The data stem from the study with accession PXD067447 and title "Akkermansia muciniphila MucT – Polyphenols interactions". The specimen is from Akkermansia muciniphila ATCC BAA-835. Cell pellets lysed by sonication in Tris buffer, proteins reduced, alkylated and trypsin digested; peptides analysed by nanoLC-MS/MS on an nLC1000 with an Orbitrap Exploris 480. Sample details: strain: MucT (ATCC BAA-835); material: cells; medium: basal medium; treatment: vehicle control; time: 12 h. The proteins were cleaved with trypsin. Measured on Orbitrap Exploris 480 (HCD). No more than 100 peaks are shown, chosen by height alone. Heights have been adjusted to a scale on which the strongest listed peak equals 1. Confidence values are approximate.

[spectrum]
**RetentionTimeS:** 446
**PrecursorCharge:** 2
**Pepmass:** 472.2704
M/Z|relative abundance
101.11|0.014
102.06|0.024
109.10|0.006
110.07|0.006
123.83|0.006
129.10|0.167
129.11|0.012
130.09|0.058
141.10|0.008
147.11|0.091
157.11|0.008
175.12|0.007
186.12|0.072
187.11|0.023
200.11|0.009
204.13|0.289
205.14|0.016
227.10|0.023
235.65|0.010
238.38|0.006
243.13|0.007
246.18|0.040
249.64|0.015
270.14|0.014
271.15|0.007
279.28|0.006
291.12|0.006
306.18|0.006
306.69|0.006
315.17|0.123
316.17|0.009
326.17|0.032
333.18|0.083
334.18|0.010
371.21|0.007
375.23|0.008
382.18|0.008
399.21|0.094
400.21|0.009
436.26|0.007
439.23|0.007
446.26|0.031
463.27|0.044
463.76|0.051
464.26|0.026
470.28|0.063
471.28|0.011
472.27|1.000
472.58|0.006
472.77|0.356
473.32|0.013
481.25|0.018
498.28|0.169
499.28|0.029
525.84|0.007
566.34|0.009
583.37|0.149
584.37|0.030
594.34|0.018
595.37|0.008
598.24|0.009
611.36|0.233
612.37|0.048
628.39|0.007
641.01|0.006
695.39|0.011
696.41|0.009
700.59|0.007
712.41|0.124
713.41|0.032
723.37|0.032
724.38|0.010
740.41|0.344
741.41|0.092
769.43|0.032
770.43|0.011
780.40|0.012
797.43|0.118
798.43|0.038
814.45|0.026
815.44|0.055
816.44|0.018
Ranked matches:
1. RNQVIEGK, probability 0.99
Modifications: none | Formula: C39H70N14O13 | Share of listed intensity explained: 91% | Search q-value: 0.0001 | From protein: PDZ/DHR/GLGF domain protein (Amuc_0175, B2ULX5) | Neutral mass: 942.526 Da | Residues the ladder does not order: R1-Q3
Labelled peaks: imm. K = 101.11, imm. E = 102.06, y1-H2O = 129.10, a1 = 129.11, y1-NH3 = 130.09, y1 = 147.11, y2-H2O = 186.12, y2-NH3 = 187.11, y2 = 204.13, y2 13C = 205.14, internal IE = 243.13, b4²⁺ = 249.64, b5²⁺ = 306.18, y3-H2O = 315.17, y3-H2O 13C = 316.17, y3 = 333.18, y3 13C = 334.18, a3 = 371.21, b3-NH3 = 382.18, b3 = 399.21, b3 13C = 400.21, y4 = 446.26, parent-H2O²⁺ = 463.27, parent-NH3²⁺ = 463.76, parent-NH3²⁺ 13C = 464.26, a4 = 470.28, a4 13C = 471.28, parent²⁺ = 472.27, parent²⁺ 13C = 472.77, b4-NH3 = 481.25, b4 = 498.28, b4 13C = 499.28, a5 = 583.37, a5 13C = 584.37, b5-NH3 = 594.34, b5 = 611.36, b5 13C = 612.37, a6 = 712.41, a6 13C = 713.41, b6-NH3 = 723.37, b6 = 740.41, b6 13C = 741.41, a7 = 769.43, b7-NH3 = 780.40, b7 = 797.43, b7 13C = 798.43